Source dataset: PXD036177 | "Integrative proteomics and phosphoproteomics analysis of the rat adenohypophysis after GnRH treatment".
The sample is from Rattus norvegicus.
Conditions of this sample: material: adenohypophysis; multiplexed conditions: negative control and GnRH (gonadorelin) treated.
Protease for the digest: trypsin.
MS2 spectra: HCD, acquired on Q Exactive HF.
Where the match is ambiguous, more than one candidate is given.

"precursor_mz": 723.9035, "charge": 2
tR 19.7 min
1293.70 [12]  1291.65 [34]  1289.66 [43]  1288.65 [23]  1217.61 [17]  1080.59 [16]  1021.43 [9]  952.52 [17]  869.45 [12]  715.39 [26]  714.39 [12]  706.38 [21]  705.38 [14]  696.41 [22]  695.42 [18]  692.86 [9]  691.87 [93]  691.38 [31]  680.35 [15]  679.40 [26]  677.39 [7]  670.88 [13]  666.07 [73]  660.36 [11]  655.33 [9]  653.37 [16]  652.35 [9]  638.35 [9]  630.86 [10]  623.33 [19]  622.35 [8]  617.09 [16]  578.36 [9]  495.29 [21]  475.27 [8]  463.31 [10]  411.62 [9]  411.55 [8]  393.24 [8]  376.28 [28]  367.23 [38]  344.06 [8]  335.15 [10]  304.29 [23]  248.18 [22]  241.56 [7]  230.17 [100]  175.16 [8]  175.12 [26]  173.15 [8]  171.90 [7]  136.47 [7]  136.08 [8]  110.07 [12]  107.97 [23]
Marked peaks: 110.07 imm H, 230.17 intact tag, 367.23 b1, 376.28 y1, 495.29 b2, 578.36 y3, 655.33 b3, 679.40 y4, 715.39 parent-NH3++, 869.45 b5, 952.52 y6, 1080.59 y7
Sequence: (+229.16)-HQC(+57.02)ITAMK(+229.16)
Match confidence: 99%
Calculated mass: 1445.7889 Da | Intensity explained: 29% | Bonds covered: 6 of 7 | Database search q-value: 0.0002 | Protein: Nuclear pore complex protein Nup98-Nup96 (Nup98, P49793) | Protein positions: 186-193 | Order not fixed by the main ion series: A6-M7